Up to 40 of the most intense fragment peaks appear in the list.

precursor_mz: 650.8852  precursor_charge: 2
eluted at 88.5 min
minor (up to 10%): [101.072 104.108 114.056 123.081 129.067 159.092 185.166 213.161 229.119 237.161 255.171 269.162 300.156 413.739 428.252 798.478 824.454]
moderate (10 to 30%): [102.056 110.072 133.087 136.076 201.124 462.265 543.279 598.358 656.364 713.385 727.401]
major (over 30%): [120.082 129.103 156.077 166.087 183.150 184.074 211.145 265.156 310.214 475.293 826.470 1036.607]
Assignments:
166.087 y1
265.156 y2
475.293 y4
229.119 b2
428.252 b4
543.279 b5
656.364 b6
727.401 b7
826.470 b8
413.739 b8^2
462.265 b9^2
1036.607 b10
201.124 a2
798.478 a8
183.150 internal PL-CO
185.166 internal LV-CO
211.145 internal PL
213.161 internal LV
300.156 internal ADI
310.214 internal VPL
120.082 F immonium
Best match: LDKADIAVPLVF
Confidence: 99%
Close rivals: -
Elemental formula: C62H101N13O17
Calculated mass: 1299.7438 Da
Bond coverage: 9 of 11
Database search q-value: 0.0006
Species: Mus musculus

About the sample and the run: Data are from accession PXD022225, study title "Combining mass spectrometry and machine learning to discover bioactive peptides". The sample was obtained from Mus musculus. Sample details: material: brain; strain: C57BL/KS; genotype: Lepr db/+; health: lean control; time: age 15 weeks. Protease treatment was omitted before the peptides were measured. Fragmentation used: HCD.